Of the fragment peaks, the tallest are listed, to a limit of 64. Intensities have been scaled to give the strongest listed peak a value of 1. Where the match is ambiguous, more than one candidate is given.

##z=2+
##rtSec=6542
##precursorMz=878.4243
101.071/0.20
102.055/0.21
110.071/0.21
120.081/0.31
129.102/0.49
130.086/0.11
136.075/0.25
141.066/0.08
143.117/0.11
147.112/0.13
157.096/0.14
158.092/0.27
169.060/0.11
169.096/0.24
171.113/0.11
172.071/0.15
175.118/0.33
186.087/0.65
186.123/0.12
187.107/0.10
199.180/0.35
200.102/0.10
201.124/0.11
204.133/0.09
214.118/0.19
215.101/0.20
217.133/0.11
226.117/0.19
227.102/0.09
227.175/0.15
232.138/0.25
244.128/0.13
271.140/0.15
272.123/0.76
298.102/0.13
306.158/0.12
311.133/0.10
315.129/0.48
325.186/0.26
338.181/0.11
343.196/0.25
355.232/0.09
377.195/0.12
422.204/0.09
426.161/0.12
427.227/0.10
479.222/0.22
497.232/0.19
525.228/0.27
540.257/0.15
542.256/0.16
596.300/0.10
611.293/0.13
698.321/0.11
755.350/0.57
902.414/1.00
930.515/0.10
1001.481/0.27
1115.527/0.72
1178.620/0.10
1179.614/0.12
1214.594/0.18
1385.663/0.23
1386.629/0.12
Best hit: VDGVGNVNVFGSAYAMR
ID confidence: 99%
Modified residues: none; Elemental formula: C76H118N22O24S; Calculated mass: 1754.8410 Da; Precursor error: -4.0 ppm; Matched intensity: 56%; Measured neutral mass: 1754.834 Da; Stretches of unproven order: V1-D2, G5-N6
Marked peaks: imm. F 120.081 | internal-GV-CO 129.102 | imm. Y 136.075 | internal-GV 157.096 | y1-NH3 158.092 | internal-GN 172.071 | y1 175.118 | internal-NV-CO 186.123 | a2 187.107 | internal-NV 214.118 | b2 215.101 | a3 244.128 | internal-VGN 271.140 | b3 272.123 | y2 306.158 | y3 377.195 | internal-NVNV 427.227 | b6-NH3 525.228 | y4 540.257 | b6 542.256 | y5 611.293 | y6 698.321 | y7 755.350 | y8 902.414 | y9 1001.481 | y10 1115.527 | y11 1214.594 | y13 1385.663

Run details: The digesting enzyme was trypsin. Instrument = Q Exactive; fragmentation = HCD.